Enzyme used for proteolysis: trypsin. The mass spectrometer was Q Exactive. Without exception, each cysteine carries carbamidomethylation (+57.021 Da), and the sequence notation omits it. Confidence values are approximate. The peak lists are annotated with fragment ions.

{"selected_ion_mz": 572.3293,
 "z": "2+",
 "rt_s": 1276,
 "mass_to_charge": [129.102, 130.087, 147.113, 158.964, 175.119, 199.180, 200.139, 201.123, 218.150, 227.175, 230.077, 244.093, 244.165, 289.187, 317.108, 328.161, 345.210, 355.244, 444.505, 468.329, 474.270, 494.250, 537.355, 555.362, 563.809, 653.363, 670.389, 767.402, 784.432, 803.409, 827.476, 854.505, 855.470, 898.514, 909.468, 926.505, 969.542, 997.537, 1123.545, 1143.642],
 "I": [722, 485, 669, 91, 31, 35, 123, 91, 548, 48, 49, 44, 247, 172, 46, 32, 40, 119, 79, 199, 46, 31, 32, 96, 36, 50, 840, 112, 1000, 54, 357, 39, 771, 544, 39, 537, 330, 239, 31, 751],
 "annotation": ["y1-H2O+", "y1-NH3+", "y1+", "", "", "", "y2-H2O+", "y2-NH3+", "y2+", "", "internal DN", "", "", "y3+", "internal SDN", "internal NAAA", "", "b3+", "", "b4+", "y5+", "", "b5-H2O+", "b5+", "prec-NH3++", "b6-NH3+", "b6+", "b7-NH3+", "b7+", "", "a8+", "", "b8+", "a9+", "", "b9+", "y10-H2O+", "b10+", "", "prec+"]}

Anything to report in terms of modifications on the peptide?
None to report.

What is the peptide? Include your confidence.
RVVLSDNAAAK
How sure: high
Other possibilities: nothing close